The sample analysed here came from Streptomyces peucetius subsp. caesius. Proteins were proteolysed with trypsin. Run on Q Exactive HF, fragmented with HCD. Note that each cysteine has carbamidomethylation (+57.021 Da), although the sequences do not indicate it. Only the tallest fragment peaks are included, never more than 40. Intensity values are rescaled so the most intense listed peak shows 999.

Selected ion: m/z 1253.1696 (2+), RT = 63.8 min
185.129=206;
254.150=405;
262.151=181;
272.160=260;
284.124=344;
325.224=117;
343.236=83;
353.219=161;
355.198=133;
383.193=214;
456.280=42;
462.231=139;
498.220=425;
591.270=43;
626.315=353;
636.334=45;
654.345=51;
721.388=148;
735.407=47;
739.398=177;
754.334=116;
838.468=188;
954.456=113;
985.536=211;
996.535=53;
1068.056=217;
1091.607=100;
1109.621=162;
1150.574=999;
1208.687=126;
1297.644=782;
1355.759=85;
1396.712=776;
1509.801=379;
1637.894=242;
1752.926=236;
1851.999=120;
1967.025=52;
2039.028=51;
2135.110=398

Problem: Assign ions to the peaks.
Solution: 262.151: y2 +SR | 462.231: y4 +AE | 591.270: y5 +E | 754.334: y6 +Y | 954.456: y8 +SI | 1150.574: y10 +PV | 1297.644: y11 +F | 1396.712: y12 +V | 1509.801: y13 +I | 1637.894: y14 +K | 1752.926: y15 +D | 1851.999: y16 +V | 1967.025: y17 +D | 2135.110: y19 +PA | 1068.056: y19 2+ | 185.129: b2 +LA | 272.160: b3 +S | 654.345: b7 | 996.535: b10 +VDK | 1109.621: b11 +I | 1208.687: b12 +V | 1355.759: b13 +F | 254.150: b3-H2O | 353.219: b4-H2O | 636.334: b7-H2O | 735.407: b8-H2O | 1091.607: b11-H2O | 284.124: internal PAD | 355.198: internal ASVP | 383.193: internal VPAD | 456.280: internal VDKI | 498.220: internal PADVD | 626.315: internal PADVDK

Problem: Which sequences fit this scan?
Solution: LASVPADVDKIVFPVSIYEAESR - very high

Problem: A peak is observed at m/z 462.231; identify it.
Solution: The signal at m/z 462.231 is annotated y4: the last 4 residues (AESR), charge 1+.